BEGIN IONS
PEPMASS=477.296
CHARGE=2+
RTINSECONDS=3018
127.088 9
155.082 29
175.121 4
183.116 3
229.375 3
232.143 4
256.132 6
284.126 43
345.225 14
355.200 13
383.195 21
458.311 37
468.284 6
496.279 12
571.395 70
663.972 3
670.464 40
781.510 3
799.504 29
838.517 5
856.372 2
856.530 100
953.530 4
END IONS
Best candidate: PGEVLILGR
Certainty: 99%
Modified residues: none
Molecular formula: C43H76N12O12
Theoretical neutral mass: 952.5706 Da
Backbone bonds with an ion: 8 of 8
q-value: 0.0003
Residues whose order the peaks leave open: none
Ions assigned:
| m/z | ion |
|---|---|
| 175.12 | y1 |
| 232.14 | y2 |
| 345.23 | y3 |
| 458.31 | y4 |
| 571.40 | y5 |
| 670.46 | y6 |
| 799.50 | y7 |
| 856.53 | y8 |
| 155.08 | b2 |
| 284.13 | b3 |
| 383.20 | b4 |
| 496.28 | b5 |
| 838.52 | y8-H2O |
| 127.09 | a2 |
| 256.13 | a3 |
| 355.20 | a4 |
| 468.28 | a5 |

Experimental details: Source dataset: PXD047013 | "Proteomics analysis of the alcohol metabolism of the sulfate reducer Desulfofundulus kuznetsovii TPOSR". organism=Desulfofundulus sp. TPOSR. The peptides result from digestion with trypsin. The fragmentation method was HCD, and the measurements were made on Orbitrap Exploris 480.